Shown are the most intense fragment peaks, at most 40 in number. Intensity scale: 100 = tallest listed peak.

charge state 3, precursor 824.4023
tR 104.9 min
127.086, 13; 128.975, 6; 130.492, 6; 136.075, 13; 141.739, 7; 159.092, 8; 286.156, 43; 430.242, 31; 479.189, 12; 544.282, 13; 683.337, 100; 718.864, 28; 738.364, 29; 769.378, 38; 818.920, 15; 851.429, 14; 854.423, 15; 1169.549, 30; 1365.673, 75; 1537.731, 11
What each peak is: 430.242 (y4), 544.282 (y5), 738.364 (y6), 1169.549 (y10), 1365.673 (y12), 683.337 (y12(2+)), 718.864 (y13(2+)), 1537.731 (y14), 769.378 (y14(2+)), 818.920 (y15(2+)), 854.423 (y16(2+)), 286.156 (b2), 479.189 (internal WYE), 136.075 (imm(Y)), 159.092 (imm(W))
First choice: VWYEWAVTAPVC[Carbamidomethyl]SAIH[Carbamidomethyl]NPTGR
Probability correct: 90%
Lower-ranked matches: -
Modified residues: carbamidomethylation on C12 and carbamidomethylation on H16
Elemental formula: C112H163N31O31S
Calculated monoisotopic mass: 2470.1852 Da
Precursor mass error: -0.1 ppm
Explained intensity: 91%
Bond coverage: 10 of 20
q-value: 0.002
Taxon: Homo sapiens
Precursor neutral mass: 2470.185 Da
Order taken from the database: V1-W2, Y3-W5, P10-V11, C12-I15, P18-R21

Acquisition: The sample material stems from Homo sapiens. Sample conditions: strain: HepG2; material: cell lysate; extract: anti-Flag pull-down; time: 24 h after adenovirus. Proteolysis was carried out with trypsin. Peptides were fragmented with HCD and the spectra were recorded on Orbitrap Fusion.